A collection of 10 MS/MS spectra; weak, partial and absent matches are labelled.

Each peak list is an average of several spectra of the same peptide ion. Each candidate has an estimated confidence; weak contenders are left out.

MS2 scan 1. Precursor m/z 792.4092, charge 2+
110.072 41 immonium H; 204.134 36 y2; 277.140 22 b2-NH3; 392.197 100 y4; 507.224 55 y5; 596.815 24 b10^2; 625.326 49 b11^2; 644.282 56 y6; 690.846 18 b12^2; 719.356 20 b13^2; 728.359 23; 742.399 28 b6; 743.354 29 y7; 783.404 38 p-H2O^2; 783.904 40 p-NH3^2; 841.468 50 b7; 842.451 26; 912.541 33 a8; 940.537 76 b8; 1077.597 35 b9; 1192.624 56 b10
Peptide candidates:
1) HRATYIVVHDGMGK - very high, 99%
Molecular formula: C69H110N22O19S | Species: Escherichia coli

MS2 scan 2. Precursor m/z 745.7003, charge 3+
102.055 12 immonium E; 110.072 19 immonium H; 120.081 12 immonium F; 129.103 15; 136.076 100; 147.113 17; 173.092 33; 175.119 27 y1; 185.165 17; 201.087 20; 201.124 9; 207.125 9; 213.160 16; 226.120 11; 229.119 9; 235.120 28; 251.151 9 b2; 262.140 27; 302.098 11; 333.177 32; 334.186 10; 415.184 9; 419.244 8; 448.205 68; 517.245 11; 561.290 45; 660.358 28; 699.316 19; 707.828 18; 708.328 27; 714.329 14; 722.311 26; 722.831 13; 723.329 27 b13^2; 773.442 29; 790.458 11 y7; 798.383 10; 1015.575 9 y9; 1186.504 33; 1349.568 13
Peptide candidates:
1) HLAVSSFSM[Oxidation]EN[Deamidated]PQGFGLLQR - low, 60%
2) other - low, 40%

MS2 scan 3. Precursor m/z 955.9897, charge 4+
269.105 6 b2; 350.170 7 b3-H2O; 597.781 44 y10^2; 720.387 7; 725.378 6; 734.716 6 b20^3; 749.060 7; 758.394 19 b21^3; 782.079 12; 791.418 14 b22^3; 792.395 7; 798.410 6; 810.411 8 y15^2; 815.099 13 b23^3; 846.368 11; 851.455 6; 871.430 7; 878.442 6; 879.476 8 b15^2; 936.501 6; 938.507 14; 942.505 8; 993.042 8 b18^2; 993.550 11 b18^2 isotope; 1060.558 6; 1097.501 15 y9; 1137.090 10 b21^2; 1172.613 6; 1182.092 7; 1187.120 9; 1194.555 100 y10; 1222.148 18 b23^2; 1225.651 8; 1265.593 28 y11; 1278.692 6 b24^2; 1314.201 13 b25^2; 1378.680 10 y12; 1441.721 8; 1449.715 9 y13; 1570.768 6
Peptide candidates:
1) HMVHELVSNLRKELAGVAGC[Carbamidomethyl]AVAIAPPEMYIDMAK - high, 90%
Molecular formula: C167H274N46O48S4 | Species: Escherichia coli

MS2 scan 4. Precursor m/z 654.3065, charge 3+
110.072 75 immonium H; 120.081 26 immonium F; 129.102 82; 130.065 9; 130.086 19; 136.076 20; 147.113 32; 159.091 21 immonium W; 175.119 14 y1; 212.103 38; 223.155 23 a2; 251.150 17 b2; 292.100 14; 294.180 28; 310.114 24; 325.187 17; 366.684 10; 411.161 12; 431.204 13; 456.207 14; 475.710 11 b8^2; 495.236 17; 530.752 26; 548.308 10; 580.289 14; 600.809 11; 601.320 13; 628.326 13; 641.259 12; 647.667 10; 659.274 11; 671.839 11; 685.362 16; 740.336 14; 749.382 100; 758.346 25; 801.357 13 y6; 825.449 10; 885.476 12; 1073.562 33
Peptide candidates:
1) HIAHDFNDPLTWSHN[Deamidated]R - high, 90%
Molecular formula: C87H121N27O26 | Species: Escherichia coli

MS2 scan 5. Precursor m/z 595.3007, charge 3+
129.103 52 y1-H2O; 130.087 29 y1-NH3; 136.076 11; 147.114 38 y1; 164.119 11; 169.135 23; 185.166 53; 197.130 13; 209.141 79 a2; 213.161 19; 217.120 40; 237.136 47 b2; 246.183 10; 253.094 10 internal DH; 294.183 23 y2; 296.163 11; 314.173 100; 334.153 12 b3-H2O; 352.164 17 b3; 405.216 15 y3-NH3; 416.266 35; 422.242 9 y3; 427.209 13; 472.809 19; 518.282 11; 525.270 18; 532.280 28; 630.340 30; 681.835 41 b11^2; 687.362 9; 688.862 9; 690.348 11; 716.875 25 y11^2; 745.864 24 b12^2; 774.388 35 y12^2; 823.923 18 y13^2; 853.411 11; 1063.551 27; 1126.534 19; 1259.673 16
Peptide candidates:
1) HVDHLDRLNFDQFK - high, 90%
Molecular formula: C80H118N24O23 | Species: Escherichia coli

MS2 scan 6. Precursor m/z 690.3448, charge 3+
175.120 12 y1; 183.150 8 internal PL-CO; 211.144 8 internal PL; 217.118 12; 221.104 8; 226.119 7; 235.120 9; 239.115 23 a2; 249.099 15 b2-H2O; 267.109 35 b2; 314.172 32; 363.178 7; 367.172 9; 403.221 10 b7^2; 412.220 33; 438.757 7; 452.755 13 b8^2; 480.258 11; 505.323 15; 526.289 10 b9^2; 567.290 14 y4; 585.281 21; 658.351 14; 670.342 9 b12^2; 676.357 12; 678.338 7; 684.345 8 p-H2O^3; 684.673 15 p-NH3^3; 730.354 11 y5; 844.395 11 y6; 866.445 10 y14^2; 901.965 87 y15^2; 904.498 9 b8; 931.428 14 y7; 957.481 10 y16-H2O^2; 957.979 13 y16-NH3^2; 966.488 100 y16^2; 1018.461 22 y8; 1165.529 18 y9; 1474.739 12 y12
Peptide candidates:
1) HEATRPLVFSSNYYQTR - very high, 99%
Molecular formula: C92H137N27O28

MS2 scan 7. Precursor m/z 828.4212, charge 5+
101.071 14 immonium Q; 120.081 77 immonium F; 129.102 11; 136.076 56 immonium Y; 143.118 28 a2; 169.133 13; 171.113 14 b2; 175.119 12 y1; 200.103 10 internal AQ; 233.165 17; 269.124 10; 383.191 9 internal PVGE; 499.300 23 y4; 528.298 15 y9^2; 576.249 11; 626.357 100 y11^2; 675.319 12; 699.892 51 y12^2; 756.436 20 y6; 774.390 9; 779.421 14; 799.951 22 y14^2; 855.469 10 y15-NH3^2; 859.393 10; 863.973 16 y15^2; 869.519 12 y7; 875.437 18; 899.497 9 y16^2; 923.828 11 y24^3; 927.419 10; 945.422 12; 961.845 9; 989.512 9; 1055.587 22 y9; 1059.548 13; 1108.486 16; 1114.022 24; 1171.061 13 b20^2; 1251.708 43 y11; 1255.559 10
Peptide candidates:
1) GLDSN[Deamidated]KDQSYFLYTLSHEQIAQSLFPVGELEKPQVR - high, 85%
2) other - very low, 15%
Molecular formula: C186H285N47O60 | Species: Escherichia coli

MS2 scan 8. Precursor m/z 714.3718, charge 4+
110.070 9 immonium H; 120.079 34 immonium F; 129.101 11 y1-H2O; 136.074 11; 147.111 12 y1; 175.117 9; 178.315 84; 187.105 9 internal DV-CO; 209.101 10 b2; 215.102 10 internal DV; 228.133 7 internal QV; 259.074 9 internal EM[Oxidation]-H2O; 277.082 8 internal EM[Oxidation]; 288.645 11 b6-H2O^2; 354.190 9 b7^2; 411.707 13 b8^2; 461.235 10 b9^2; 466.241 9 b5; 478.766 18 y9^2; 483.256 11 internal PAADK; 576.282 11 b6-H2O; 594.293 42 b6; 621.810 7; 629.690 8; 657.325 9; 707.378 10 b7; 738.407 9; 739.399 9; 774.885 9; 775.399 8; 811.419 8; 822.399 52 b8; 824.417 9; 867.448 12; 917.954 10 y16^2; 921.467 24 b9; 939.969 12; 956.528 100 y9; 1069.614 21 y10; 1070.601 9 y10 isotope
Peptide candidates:
1) HALGSQIDVVEM[Oxidation]FDQVIPAADKDIVK - high, 90%
Molecular formula: C126H204N32O41S | Species: Escherichia coli

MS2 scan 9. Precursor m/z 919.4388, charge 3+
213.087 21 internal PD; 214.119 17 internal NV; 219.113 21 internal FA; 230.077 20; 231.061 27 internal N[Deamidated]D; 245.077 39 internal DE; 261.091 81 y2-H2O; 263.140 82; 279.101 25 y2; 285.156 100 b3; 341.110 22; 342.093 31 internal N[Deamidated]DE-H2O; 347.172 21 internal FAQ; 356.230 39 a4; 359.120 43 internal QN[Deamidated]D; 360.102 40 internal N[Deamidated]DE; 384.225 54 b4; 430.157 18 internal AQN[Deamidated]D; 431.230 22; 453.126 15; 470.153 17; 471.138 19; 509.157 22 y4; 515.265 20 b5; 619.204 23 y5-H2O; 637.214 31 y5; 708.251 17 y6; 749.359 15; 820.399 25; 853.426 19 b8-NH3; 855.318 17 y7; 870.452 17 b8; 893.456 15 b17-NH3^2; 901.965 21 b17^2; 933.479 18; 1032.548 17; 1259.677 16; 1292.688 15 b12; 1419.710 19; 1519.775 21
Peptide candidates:
1) GLNVMQNLLTAHPDVQAVFAQN[Deamidated]DEM - high, 90%
Molecular formula: C118H186N32O40S2 | Species: Escherichia coli

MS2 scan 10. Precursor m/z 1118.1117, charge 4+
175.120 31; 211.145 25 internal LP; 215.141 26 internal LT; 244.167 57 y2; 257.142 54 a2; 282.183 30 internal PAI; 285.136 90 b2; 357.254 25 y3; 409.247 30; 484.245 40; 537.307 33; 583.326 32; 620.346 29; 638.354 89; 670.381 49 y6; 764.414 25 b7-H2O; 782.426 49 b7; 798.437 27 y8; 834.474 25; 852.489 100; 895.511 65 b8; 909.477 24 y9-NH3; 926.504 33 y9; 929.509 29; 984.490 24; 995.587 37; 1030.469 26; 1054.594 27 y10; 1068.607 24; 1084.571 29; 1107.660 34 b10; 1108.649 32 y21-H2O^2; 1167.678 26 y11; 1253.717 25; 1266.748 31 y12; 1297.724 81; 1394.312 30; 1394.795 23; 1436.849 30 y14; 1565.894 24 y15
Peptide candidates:
1) HFPSLSIIVLTMN[Deamidated]N[Deamidated]NPAILSAVLDLDIEGIVLKQGAPTDLPK - very low, 30%
2) HFPSLSIIVLTMN[Deamidated]NN[Deamidated]PAILSAVLDLDIEGIVLKQGAPTDLPK - very low, 30%
3) HFPSLSIIVLTMNN[Deamidated]N[Deamidated]PAILSAVLDLDIEGIVLKQGAPTDLPK - very low, 30%
The doubt is over which residue is modified.
Species: Escherichia coli

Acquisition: The sample analysed here came from Escherichia coli. Fragmentation mode: HCD.